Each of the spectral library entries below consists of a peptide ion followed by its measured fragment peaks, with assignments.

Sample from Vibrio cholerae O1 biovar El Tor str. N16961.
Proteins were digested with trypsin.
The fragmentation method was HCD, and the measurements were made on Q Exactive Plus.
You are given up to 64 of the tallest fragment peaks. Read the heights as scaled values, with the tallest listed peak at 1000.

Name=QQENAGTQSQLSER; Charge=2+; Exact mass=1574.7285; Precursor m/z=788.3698
[101.071,78][a1] [129.065,66][int(AG)]
[137.845,50] [146.092,98]
[175.118,166][y1] [239.113,245][b2-H2O]
[240.097,338][b2-NH3] [244.092,77][int(EN)]
[257.123,199][b2] [297.117,50]
[368.155,67][b3-H2O] [369.137,78][b3-NH3]
[391.193,336][y3] [438.161,63]
[483.183,204][b4-NH3] [504.276,184][y4]
[554.218,473][b5-NH3] [555.214,69]
[632.337,95][y5] [711.307,52][b7-H2O]
[719.366,496][y6] [770.847,60]
[779.361,493][parent-H2O²⁺] [847.426,391][y7]
[948.465,240][y8] [987.468,79]
[1005.494,1000][y9] [1076.533,352][y10]
[1190.562,330][y11] [1319.616,359][y12]
[1320.601,224]
How sure: 0.99

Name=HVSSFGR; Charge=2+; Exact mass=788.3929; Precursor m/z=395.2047
[110.071,795][immonium H] [112.087,31][immonium R-NH3]
[115.087,19] [120.081,77][immonium F]
[129.102,76] [130.065,46]
[132.081,66] [138.066,75]
[141.102,20] [143.118,22]
[147.113,24] [157.108,10][y1-H2O]
[158.092,72][y1-NH3] [159.092,150]
[164.118,109] [170.060,139]
[175.119,144][y1] [187.086,29]
[192.113,38] [199.180,11]
[200.143,54] [209.139,692][a2]
[215.114,45][y2-NH3] [227.154,25]
[232.140,26][y2] [237.134,280][b2]
[245.125,19] [255.148,135]
[262.151,336] [272.175,137]
[276.144,19] [283.143,33]
[300.170,11] [304.128,19]
[362.182,57][y3-NH3] [377.177,64]
[379.209,18][y3] [466.242,67][y4]
[489.283,10] [490.261,177]
[535.260,46][y5-H2O] [536.250,28][y5-NH3]
[553.272,1000][y5] [603.346,180]
[634.326,39][y6-H2O] [652.340,514][y6]
[658.353,40] [659.319,11]
[675.369,29]
How sure: 0.99

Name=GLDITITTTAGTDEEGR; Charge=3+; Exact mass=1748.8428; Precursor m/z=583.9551
[102.055,115][immonium E] [110.071,270]
[118.152,70] [120.080,443]
[122.080,72] [122.958,71]
[129.102,352] [136.075,144]
[143.117,937][a2] [147.112,124]
[165.551,73] [171.112,502][b2]
[175.120,100][y1] [187.143,331][int(IT-CO)]
[199.106,79] [201.122,403][int(LD-CO)]
[215.138,115][int(IT)] [229.116,85][int(LD)]
[229.217,125] [229.236,92]
[232.139,125][y2] [286.138,549][b3]
[312.154,107] [316.902,87]
[334.911,100] [336.905,150]
[361.183,90][y3] [367.159,106]
[482.256,90][b5-H2O] [490.223,369][y4]
[605.251,151][y5] [706.295,105][y6]
[745.307,140][y7-H2O] [763.314,1000][y7]
[816.344,139][y8-H2O] [834.350,437][y8]
[935.402,276][y9] [953.505,92]
[1036.453,96][y10] [1137.482,231][y11]
How sure: 0.99